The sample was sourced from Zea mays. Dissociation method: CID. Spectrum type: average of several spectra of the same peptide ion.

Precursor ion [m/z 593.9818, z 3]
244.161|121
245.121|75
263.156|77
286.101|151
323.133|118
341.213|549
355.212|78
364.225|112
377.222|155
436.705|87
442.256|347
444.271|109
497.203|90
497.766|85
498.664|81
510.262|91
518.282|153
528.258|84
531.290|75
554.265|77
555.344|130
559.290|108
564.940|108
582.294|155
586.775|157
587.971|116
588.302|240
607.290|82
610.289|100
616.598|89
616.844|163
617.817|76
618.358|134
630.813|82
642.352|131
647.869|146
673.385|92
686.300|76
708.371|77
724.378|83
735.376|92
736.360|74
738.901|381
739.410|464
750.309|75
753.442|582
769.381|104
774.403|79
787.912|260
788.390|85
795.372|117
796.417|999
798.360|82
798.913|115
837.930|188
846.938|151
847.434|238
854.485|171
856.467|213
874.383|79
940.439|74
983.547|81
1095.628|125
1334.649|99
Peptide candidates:
1. STDMLHLQTPTITPPK, 0.99
Modifications: none
Elemental formula: C78H130N20O25S
Theoretical neutral mass: 1778.9237 Da
Cleavages seen: 13 of 15
Peak labels:
244.16  y2
286.10  b3-H2O
341.21  y3
364.23  int(LHL)
377.22  y7 2+
442.26  y4
497.20  int(DMLH)
555.34  y5
587.97  prec-H2O 3+
588.30  prec-NH3 3+
616.84  y11 2+
673.39  y12 2+
738.90  y13 2+
739.41  y13 2+ iso1
753.44  y7
787.91  y14-NH3 2+
796.42  y14 2+
798.36  b7
837.93  y15-H2O 2+
846.94  y15 2+
847.43  y15 2+ iso1
854.49  y8
1095.63  y10